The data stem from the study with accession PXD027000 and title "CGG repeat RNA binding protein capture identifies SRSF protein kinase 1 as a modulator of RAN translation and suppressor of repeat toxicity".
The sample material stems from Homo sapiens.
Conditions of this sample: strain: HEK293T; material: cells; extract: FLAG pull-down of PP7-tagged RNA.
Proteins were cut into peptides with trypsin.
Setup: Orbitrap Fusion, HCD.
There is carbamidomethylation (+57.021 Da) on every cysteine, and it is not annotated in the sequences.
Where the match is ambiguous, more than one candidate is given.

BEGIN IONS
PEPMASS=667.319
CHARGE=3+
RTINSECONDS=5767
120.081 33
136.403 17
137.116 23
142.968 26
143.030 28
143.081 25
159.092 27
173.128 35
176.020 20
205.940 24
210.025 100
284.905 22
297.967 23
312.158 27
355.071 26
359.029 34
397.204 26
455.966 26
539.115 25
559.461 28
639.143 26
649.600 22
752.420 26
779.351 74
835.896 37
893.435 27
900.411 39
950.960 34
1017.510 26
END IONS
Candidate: VTELFMDNK(+8)NELDQCK(+8)
Posterior probability: 0.90
Mods: a heavy SILAC label on K9 and a heavy SILAC label on K16
Chemical formula: C71[13C]12H134N18[15N]4O30S2
Backbone bonds with an ion: 4 of 15
Precursor neutral mass: 1998.935 Da
Residues the ladder does not order: F5-K16
Fragment ions: y12++ 779.351; y13++ 835.896; y14++ 900.411; y15++ 950.960; y1-H2O 137.116; b3-H2O 312.158; a2 173.128; immonium F 120.081